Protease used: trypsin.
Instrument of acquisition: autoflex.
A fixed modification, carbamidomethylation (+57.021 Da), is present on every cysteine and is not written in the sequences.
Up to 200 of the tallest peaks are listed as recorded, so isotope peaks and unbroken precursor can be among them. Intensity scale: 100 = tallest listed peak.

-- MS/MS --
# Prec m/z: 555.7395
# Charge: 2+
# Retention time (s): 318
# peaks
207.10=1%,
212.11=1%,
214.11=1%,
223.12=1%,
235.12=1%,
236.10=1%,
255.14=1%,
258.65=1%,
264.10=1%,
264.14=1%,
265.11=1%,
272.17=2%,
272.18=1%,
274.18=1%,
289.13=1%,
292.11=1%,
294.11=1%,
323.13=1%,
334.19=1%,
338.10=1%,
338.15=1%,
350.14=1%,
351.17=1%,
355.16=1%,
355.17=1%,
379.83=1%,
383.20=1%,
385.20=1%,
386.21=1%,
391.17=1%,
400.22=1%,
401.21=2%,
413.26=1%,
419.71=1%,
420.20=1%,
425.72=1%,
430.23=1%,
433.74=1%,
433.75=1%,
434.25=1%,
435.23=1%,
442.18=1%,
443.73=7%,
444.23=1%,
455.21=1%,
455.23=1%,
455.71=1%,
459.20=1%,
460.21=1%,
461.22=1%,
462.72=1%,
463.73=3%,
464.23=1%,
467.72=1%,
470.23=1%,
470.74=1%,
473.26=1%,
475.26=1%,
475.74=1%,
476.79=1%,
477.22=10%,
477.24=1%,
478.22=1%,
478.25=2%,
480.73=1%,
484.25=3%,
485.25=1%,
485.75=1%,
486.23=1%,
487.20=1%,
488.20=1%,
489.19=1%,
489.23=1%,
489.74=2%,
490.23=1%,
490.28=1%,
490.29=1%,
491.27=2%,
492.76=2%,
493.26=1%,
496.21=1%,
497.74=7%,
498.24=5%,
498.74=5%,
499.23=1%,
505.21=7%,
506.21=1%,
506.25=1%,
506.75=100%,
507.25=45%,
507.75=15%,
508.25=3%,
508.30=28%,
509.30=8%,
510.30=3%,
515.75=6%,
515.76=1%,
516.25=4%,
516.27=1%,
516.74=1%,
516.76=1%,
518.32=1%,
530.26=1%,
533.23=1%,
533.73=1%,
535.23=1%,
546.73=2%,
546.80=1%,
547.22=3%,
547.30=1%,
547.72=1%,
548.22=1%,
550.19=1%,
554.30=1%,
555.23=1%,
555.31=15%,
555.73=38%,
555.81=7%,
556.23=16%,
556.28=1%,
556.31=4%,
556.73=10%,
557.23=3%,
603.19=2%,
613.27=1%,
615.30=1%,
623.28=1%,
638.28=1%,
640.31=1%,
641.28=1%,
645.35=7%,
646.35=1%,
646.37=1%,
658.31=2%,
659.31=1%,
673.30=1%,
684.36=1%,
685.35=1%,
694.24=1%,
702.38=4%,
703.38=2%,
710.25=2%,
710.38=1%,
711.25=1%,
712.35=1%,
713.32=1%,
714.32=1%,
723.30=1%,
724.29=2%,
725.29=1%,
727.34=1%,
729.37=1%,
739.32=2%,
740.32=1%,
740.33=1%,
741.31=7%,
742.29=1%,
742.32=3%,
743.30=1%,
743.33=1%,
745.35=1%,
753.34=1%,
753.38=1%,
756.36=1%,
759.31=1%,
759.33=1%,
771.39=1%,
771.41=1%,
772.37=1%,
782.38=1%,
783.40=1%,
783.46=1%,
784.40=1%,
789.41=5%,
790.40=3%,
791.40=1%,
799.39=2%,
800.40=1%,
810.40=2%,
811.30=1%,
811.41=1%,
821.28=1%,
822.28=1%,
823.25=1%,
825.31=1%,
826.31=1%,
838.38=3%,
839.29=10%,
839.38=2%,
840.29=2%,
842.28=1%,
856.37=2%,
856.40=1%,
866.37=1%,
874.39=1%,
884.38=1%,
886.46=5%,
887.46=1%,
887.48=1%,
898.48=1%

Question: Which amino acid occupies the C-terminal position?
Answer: It is arginine (R).

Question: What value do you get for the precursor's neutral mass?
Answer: (m/z − 1.00728) × 2 = 1109.464 Da.

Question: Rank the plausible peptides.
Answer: RES(+79.97)QEEPR
Chance of being right: 0.90

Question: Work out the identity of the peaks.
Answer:
255.14 → y2-NH3
272.17 → y2
355.17 → b3-H3PO4
383.20 → y3-H2O
401.21 → y3
506.75 → prec-H3PO4^2
507.25 → prec-H3PO4^2 M+1
507.75 → prec-H3PO4^2 M+2
508.25 → prec-H3PO4^2 M+3
530.26 → y4
546.73 → prec-H2O^2
547.22 → prec-NH3^2
547.72 → prec-NH3^2 M+1
555.73 → prec^2
556.23 → prec^2 M+1
556.73 → prec^2 M+2
557.23 → prec^2 M+3
640.31 → y5-H2O
641.28 → y5-NH3
658.31 → y5
659.31 → y5 M+1
710.25 → b5
711.25 → b5 M+1
727.34 → y6-H3PO4
741.31 → b6-H3PO4
742.32 → b6-H3PO4 M+1
811.30 → a6
821.28 → b6-H2O
822.28 → b6-H2O M+1
825.31 → y6
826.31 → y6 M+1
839.29 → b6
840.29 → b6 M+1
856.37 → y7-H3PO4

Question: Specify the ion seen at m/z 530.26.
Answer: At m/z 530.26: y4, corresponding to the last 4 residues (EEPR), charge 1+.